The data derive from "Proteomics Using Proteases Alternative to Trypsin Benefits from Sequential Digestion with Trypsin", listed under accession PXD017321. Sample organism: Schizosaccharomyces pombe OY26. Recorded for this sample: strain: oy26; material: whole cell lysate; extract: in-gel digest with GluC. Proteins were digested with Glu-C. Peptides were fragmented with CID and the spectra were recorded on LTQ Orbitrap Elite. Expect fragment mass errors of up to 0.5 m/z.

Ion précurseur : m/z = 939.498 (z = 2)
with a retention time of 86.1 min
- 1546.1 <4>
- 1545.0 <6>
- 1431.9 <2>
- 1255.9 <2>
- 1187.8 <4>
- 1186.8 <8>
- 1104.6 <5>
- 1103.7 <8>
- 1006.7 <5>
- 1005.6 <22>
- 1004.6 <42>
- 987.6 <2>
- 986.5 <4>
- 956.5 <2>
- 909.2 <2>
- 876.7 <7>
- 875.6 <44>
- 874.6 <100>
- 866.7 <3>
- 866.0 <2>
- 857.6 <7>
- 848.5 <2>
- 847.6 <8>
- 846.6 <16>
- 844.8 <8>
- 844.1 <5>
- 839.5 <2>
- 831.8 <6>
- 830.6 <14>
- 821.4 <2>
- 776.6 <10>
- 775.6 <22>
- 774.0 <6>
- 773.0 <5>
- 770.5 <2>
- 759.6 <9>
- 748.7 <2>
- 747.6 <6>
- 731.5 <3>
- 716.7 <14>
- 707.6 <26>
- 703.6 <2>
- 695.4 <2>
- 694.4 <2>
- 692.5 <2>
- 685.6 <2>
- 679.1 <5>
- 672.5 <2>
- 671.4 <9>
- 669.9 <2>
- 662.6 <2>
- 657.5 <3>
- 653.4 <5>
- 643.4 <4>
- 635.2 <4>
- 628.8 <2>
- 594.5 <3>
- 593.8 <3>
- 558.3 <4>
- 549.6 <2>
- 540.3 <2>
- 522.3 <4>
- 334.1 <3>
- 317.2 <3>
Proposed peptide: (+26)-TGIHRAIVPSGASTGIWE
ID confidence: 0.85
Modifications: an acetaldehyde adduct on the N-terminus
Bonds covered: 6 of 17
Protein match: Enolase 1-1 (eno101, P40370)
Position in protein: 28-45
Peak annotations:
* 334.1 = y2
* 662.6 = b6
* 692.5 = y6
* 707.6 = b15-H2O^2
* 716.7 = b15^2
* 747.6 = a7
* 775.6 = b7
* 776.6 = b7 isotope
* 846.6 = a8
* 857.6 = b8-NH3
* 874.6 = b8
* 875.6 = b8 isotope
* 986.5 = y10-H2O
* 987.6 = y10-H2O isotope
* 1004.6 = y10
* 1005.6 = y10 isotope
* 1103.7 = y11
* 1104.6 = y11 isotope
* 1186.8 = b12
* 1187.8 = b12 isotope
* 1431.9 = b15
* 1545.0 = b16
* 1546.1 = b16 isotope